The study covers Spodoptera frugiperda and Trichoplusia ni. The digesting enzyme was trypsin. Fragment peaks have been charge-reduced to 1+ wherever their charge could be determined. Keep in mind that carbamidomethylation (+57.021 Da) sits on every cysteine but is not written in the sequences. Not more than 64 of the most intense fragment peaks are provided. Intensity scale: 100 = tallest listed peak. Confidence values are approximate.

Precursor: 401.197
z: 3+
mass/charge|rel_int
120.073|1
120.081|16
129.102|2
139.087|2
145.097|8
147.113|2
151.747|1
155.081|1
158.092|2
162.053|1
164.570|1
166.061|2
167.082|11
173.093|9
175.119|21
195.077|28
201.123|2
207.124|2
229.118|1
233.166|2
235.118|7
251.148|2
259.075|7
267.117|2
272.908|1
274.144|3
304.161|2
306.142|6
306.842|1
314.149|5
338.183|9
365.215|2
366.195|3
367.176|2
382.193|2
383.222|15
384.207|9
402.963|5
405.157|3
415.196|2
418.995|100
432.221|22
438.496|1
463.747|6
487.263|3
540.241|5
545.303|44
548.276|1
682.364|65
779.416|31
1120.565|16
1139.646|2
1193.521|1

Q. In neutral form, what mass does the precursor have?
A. The neutral mass is 1200.569 Da, from (m/z − 1.00728) × 3.

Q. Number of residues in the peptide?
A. 9 residues.

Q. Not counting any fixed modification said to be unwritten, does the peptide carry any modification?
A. Yes, the following: oxidation on M2.

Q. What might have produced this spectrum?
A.
- QM(ox)FPHLQER: 0.99

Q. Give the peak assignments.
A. 120.081 is imm. F, 158.092 is y1-NH3+, 175.119 is y1+, 207.124 is internal-PH-CO, 235.118 is internal-PH, 259.075 is b2-NH3+, 304.161 is y2+, 405.157 is b3-H2O+, 415.196 is y3-NH3+, 432.221 is y3+, 463.747 is y7++, 545.303 is y4+, 682.364 is y5+, 779.416 is y6+

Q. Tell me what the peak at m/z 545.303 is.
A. The signal at m/z 545.303 corresponds to y4+, namely the last 4 residues (LQER), charge 1+.

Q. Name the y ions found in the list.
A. y1, y2, y3, y4, y5, y6 and y7.